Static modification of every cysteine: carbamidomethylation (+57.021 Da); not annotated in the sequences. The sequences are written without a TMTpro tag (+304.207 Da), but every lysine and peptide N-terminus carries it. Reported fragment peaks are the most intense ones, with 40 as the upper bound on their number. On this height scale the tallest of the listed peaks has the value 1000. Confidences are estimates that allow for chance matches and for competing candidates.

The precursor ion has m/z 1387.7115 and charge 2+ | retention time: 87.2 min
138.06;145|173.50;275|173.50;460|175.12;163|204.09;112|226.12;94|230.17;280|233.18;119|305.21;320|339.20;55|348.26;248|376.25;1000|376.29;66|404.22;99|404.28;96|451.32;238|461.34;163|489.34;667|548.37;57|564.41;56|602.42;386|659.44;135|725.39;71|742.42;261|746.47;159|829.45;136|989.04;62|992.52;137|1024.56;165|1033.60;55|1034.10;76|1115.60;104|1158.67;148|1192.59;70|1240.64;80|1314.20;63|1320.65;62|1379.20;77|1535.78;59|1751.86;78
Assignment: AILGSYDSELTQAEYSPQLTQR
Reliability: high
PTMs: only the fixed ones; Chemical formula: C115[13C]7H193N29[15N]2O42; Calculated monoisotopic mass: 2773.4095 Da; Precursor error: -0.4 ppm; Share of listed intensity explained: 64%; Bond coverage: 14 of 21; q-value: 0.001; Precursor neutral mass: 2773.408 Da
Annotated peaks:
y1 175.12
internal PQ 226.12
whole tag 305.21
internal PQL 339.20
a1 348.26
b1 376.25
y3 404.22
a2 461.34
b2 489.34
b3 602.42
b4 659.44
y6-NH3 725.39
y6 742.42
b5 746.47
y7 829.45
y8 992.52
b7 1024.56
y10 1192.59
b9 1240.64
y11 1320.65
parent-NH3^2+ 1379.20

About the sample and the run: The biological material was derived from Rattus norvegicus. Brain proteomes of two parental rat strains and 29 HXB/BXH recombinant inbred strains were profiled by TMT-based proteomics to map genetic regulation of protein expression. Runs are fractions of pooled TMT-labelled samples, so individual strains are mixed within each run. Conditions of this sample: material: whole brain. The digest was prepared with trypsin. These are HCD spectra acquired on Orbitrap Fusion.